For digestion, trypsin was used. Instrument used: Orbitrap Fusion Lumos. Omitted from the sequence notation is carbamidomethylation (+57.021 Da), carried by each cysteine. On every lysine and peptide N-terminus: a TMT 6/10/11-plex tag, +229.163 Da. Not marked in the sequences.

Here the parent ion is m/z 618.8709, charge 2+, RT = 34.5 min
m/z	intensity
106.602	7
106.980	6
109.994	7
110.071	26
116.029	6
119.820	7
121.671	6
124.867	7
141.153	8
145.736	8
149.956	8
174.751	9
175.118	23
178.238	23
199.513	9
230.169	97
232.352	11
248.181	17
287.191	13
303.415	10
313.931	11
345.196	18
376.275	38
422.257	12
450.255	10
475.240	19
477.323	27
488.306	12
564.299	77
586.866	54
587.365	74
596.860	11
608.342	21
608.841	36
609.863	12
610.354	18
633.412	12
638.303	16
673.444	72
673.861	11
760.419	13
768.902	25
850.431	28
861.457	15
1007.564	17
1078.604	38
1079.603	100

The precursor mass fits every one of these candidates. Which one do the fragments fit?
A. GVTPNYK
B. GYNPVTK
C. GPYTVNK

Answer: B

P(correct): 0.95
Interpreted peaks:
230.169: tag ion
287.191: b1
376.275: y1
422.257: a2
450.255: b2
477.323: y2
564.299: b3
609.863: precursor-H2O++
610.354: precursor-NH3++
673.444: y4
760.419: b5
861.457: b6